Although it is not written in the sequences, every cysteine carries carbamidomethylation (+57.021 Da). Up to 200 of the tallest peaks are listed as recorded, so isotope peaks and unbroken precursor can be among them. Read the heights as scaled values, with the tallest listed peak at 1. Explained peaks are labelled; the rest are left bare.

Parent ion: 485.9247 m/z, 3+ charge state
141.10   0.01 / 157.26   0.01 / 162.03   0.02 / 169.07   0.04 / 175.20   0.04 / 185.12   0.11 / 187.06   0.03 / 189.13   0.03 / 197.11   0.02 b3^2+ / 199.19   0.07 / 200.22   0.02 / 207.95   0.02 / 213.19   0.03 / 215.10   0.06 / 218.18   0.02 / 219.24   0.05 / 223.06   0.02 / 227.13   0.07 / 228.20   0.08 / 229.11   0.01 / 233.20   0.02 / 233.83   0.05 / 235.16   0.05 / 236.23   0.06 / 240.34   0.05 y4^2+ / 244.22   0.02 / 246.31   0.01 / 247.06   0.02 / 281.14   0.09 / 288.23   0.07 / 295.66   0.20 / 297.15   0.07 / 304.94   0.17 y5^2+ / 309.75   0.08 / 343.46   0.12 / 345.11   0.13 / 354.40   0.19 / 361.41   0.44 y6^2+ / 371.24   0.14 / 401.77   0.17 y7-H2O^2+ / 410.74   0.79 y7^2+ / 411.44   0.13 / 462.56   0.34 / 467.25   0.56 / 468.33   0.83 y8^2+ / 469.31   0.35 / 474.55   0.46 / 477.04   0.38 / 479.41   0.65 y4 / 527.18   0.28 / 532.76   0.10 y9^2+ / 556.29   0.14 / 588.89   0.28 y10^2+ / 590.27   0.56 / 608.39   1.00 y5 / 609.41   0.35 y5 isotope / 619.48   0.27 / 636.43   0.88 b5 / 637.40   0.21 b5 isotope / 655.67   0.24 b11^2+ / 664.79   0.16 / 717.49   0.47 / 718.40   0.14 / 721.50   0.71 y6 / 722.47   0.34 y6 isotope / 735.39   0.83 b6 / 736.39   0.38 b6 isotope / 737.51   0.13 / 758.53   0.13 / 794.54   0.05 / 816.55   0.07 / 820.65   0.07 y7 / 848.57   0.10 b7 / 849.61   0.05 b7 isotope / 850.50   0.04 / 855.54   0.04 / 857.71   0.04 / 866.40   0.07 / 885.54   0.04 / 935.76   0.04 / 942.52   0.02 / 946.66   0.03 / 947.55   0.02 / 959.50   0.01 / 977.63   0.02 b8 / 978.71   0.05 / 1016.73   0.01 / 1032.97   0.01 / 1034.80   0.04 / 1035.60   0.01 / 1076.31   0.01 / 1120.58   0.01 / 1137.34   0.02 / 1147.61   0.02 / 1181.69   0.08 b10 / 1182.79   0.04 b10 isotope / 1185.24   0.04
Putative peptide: [+27.9949]-NHLQDVLEGFKK
Confidence: fairly confident
Competing matches: nothing close
Chemical formula: C65H102N18O20 | Precursor error: +0.3 ppm | Backbone bonds with an ion: 9 of 11 | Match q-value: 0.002

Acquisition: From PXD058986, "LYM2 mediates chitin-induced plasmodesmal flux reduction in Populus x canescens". The sample analysed here came from Populus tremula x Populus alba. The sample: strain: INRA 717-1B4; material: leaf; extract: chitin bead affinity pull-down, SDS-PAGE gel slice in-gel tryptic digest. The proteins underwent trypsin digestion. Data acquired on LTQ Orbitrap Velos. Expect fragment mass errors of up to 0.5 m/z.